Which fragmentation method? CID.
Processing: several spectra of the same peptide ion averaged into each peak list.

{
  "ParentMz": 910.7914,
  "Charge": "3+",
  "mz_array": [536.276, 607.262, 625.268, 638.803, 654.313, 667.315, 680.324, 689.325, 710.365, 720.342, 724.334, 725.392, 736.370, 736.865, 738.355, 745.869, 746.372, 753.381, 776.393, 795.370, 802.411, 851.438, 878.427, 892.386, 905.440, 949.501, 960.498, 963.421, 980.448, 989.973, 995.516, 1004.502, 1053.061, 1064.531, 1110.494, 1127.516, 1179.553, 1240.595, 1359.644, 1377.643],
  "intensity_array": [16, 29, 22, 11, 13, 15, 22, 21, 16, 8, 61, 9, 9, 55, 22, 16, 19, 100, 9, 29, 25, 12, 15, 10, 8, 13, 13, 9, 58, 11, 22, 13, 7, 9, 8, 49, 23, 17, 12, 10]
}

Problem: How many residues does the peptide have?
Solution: The peptide has 25 residues.

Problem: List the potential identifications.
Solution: WPSSPVVPVDDPTLLFANAGMNQFK
Match confidence: high, 99%
Other contenders: nothing close

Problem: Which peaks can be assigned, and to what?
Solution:
* 753.381 = b(7)
* 724.334 = y(6)
* 980.448 = y(9)
* 1127.516 = y(10)
* 795.370 = y(7)
* 1179.553 = b(11)
* 625.268 = int(PVDDPT)
* 1240.595 = y(11)
* 536.276 = y(4)
* 667.315 = y(5)
* 654.313 = b(6)
* 949.501 = b(9)
* 1359.644 = b(13)-H2O
* 892.386 = y(8)-NH3
* 1377.643 = b(13)
* 725.392 = a(7)
* 776.393 = y(14)(2+)
* 963.421 = y(9)-NH3
* 1064.531 = b(10)
* 1110.494 = y(10)-NH3

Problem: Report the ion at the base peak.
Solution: Peak at m/z 753.381, assigned b(7): the first 7 residues (WPSSPVV), charge 1+.

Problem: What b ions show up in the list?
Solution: b6, b7, b9, b10, b11 and b13.